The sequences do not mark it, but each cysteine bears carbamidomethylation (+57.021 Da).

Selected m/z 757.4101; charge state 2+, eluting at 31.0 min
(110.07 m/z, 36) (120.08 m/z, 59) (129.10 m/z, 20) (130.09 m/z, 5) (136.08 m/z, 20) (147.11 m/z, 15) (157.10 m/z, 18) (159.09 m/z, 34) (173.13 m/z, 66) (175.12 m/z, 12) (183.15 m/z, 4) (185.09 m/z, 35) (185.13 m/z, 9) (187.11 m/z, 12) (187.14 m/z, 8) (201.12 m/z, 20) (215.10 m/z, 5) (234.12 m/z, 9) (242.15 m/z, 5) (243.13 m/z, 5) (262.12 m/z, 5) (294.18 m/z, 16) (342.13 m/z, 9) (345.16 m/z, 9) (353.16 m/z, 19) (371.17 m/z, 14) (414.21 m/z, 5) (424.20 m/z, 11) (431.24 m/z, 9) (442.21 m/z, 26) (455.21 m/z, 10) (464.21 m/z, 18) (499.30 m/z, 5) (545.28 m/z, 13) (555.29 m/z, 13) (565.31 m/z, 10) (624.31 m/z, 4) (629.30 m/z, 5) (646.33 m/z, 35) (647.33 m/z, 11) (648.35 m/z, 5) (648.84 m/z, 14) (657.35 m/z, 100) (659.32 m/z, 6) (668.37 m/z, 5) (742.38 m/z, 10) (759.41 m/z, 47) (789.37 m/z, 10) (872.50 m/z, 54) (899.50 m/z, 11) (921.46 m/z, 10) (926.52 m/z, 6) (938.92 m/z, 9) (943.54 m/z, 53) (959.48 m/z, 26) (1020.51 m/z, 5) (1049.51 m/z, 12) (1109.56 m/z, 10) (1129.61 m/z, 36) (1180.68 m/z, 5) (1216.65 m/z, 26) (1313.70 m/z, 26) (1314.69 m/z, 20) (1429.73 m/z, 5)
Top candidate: SLPSWALLTNHFK [99%]
Chemical formula: C72H108N18O18; Theoretical neutral mass: 1512.8089 Da; Precursor mass error: -2.1 ppm; Explained intensity: 75%; Cleavages seen: 11 of 12; Protein's organism: Homo sapiens; Measured neutral mass: 1512.806 Da; Residues the ladder does not order: S1-L2
Ions assigned: 657.35 -> y_11++, 173.13 -> a_2, 120.08 -> F immonium, 872.50 -> y_7, 943.54 -> y_8, 759.41 -> y_6, 1129.61 -> y_9, 110.07 -> H immonium, 646.33 -> y_5, 185.09 -> internal-PS, 159.09 -> W immonium, 1313.70 -> y_11, 442.21 -> internal-PSWA, 1216.65 -> y_10, 201.12 -> b_2, 129.10 -> y_1-H2O, 353.16 -> internal-TNH, 157.10 -> internal-PS-CO, 294.18 -> y_2, 147.11 -> y_1, 371.17 -> internal-PSW, 648.84 -> y_11-NH3++, 545.28 -> y_4, 555.29 -> internal-PSWAL, 565.31 -> y_9++, 742.38 -> y_6-NH3, 185.13 -> internal-AL, 431.24 -> y_3, 345.16 -> internal-SWA, 926.52 -> y_8-NH3, 668.37 -> internal-PSWALL, 648.35 -> y_11-H2O++, 414.21 -> y_3-NH3, 130.09 -> y_1-NH3, 624.31 -> b_6-H2O

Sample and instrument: organism=Homo sapiens. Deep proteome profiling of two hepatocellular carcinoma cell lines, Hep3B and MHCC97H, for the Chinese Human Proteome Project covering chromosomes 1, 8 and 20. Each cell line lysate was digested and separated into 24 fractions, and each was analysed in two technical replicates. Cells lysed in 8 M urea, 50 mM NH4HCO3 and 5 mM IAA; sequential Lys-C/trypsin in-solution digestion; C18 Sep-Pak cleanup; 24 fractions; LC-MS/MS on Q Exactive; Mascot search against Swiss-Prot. The sample: run type: fraction series; strain: Hep3B; material: cells; health: hepatocellular carcinoma; method: Q Exactive, data-dependent LC-MS/MS; fraction: fraction 21. Fragmentation: HCD.